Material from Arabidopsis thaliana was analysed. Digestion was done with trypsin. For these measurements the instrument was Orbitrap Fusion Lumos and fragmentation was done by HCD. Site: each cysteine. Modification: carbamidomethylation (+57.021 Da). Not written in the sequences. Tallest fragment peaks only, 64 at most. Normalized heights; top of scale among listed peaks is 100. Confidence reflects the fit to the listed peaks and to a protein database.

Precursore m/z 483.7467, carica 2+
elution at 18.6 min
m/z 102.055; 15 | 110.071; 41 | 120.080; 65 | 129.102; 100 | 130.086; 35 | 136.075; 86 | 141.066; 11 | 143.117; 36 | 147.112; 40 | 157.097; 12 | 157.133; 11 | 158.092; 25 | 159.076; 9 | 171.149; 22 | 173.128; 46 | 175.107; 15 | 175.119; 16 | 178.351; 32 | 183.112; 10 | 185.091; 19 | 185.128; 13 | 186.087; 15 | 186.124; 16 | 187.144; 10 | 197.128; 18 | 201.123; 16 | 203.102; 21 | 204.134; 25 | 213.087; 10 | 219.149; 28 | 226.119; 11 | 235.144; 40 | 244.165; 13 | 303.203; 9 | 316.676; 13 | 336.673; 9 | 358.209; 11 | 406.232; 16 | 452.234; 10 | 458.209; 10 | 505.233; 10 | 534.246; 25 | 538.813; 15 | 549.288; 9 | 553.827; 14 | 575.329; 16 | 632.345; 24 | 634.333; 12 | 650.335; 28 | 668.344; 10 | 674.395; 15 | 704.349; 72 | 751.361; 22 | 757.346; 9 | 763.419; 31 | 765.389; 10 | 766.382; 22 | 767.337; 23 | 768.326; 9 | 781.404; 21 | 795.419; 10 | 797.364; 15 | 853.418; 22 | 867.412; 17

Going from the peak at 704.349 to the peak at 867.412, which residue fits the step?
The peaks are 163.063 apart, matching tyrosine (Y) with residue mass 163.063.

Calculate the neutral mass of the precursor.
965.479 Da, where the mass equals 2 times (m/z − 1.00728).

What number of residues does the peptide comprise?
8 residues.

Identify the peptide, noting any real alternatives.
VYGLAQCR
P(correct): 0.90
Close rivals: n/a

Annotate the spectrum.
136.075 -> immonium Y, 158.092 -> y1-NH3, 175.119 -> y1, 235.144 -> a2, 534.246 -> y4, 632.345 -> b6, 704.349 -> y6, 867.412 -> y7

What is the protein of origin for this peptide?
Cysteine-rich repeat secretory protein 55 (CRRSP55, Q9LV60), residues 74 to 81; number of other genes with the same peptide: 3.